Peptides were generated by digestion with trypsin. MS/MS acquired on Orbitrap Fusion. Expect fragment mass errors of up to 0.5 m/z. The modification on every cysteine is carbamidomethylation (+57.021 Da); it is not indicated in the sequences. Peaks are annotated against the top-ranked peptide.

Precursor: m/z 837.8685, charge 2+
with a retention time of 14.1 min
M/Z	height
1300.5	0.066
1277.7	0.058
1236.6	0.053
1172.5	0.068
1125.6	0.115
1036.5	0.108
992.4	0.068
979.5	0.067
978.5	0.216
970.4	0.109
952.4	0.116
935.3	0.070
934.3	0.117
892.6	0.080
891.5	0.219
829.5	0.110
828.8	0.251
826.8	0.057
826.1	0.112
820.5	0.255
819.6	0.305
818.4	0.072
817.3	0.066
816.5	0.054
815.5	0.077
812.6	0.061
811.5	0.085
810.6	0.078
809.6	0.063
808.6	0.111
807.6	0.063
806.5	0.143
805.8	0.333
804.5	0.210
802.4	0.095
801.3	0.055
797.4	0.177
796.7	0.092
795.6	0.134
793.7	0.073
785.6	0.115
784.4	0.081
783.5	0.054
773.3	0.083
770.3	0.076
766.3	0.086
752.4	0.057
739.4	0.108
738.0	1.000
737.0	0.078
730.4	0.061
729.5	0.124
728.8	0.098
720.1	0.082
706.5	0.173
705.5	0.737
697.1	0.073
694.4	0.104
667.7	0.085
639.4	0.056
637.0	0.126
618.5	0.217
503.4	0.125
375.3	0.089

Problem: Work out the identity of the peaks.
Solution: {"y13^2": 738.0, "y6": 705.5, "parent-H2O^2": 828.8, "y8": 891.5, "y5": 618.5, "y9": 978.5, "y7": 804.5, "y6 13C": 706.5, "y11^2": 637.0, "y4": 503.4, "b9-H2O": 952.4, "y14-H2O^2": 785.6, "y10": 1125.6, "b9": 970.4, "y12^2": 694.4, "y3": 375.3, "b7-H2O": 766.3, "b7": 784.4, "y8 13C": 892.6, "b11": 1172.5, "y9 13C": 979.5, "b12": 1300.5}

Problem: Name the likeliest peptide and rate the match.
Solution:
1) SISDM(+15.99)M(+15.99)SSVSDQTVR 0.99

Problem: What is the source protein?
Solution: Dedicator of cytokinesis 1 (DOCK1, A0A9L0SV78), residues 778 to 792.

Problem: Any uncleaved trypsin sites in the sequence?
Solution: No missed cleavages.

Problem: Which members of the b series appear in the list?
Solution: b7, b9, b11 and b12.